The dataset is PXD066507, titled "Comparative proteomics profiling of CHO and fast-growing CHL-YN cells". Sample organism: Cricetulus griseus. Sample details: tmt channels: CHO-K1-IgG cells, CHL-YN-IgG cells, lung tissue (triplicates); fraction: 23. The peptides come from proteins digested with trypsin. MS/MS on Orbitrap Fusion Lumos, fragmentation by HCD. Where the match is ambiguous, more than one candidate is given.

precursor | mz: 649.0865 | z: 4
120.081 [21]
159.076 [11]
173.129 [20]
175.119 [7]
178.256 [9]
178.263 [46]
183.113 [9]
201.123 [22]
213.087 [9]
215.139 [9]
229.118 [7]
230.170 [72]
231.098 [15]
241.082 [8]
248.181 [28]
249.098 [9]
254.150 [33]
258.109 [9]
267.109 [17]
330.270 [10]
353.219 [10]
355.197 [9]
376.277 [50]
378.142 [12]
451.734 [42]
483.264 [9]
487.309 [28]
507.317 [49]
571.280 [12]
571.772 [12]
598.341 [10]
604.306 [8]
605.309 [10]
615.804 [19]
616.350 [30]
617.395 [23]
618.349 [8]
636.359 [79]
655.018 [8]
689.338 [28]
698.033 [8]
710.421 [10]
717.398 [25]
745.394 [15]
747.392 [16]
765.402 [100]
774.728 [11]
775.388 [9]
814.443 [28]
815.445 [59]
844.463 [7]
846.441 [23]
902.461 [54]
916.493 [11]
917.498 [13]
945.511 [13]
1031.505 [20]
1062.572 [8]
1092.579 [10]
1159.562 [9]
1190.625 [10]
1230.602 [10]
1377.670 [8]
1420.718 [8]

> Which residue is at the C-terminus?
It is lysine (K).

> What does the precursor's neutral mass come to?
M = (m/z − 1.00728) × 4 = 2592.317 Da.

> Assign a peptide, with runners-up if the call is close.
ASLTEEK[TMT6plex]EVFAQEHEEMK[TMT6plex], 0.98

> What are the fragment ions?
{"y4": 765.40, "y3": 636.36, "intact tag": 230.17, "y5": 902.46, "y1": 376.28, "y2": 507.32, "y5^2": 451.73, "b3-H2O": 254.15, "int EEK[TMT6plex]": 616.35, "y9^2": 689.34, "int EK[TMT6plex]": 487.31, "int TEEK[TMT6plex]": 717.40, "b13^2": 846.44, "int SL": 201.12, "immonium F": 120.08, "y6": 1031.51, "int SL-CO": 173.13, "y8^2": 615.80, "int EH": 267.11, "y4-H2O": 747.39, "int EEK[TMT6plex]E": 745.39, "int TE": 231.10, "y7-H2O^2": 571.28, "y7-NH3^2": 571.77, "b2": 159.08, "y15^3": 774.73, "y8": 1230.60, "int EEK[TMT6plex]-H2O": 598.34, "int EH-H2O": 249.10, "int TE-H2O": 213.09, "int SL-H2O": 183.11, "y7": 1159.56, "int LT": 215.14, "b4-H2O": 355.20, "int QE": 258.11, "y3-H2O": 618.35, "y13^3": 698.03, "y12^3": 655.02, "y9": 1377.67, "int EV": 229.12}